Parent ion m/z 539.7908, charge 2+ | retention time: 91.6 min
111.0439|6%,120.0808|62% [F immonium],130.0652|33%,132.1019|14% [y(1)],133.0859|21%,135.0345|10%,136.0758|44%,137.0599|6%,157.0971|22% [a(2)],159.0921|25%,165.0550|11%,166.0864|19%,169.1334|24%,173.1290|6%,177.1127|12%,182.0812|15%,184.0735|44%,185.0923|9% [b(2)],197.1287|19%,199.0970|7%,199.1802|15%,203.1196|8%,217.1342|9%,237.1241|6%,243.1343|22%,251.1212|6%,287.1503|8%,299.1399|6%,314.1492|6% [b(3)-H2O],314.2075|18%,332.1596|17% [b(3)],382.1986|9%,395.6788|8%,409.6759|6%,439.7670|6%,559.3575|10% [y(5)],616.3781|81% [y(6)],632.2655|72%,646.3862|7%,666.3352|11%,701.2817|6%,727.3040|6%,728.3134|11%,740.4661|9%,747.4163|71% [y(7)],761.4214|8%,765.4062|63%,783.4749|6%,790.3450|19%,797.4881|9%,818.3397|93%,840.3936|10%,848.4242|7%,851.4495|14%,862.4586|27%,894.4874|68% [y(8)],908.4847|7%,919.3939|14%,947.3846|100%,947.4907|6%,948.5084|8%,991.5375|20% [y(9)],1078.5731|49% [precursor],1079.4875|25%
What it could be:
* SPFMGSLRAL, confident, 99%
Mods: none
Chemical formula: C48H79N13O13S
Calculated mass: 1077.5641 Da
Precursor mass error: +2.7 ppm
Share of listed intensity explained: 31%
Bond coverage: 6 of 9
Protein match: Liprin-beta-1 (PPFIBP1, Q86W92)
Organism: Homo sapiens
Neutral mass: 1077.567 Da

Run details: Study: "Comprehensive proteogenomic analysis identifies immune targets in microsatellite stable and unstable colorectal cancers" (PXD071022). The sample under study is from Homo sapiens. Experimental condition: material: primary tumor tissue (colon); clinical group: colorectal adenocarcinoma; extract: HLA class I peptides (W6/32 immunoprecipitation). No digest: the peptides were measured without adding a protease. Recorded on Orbitrap Ascend.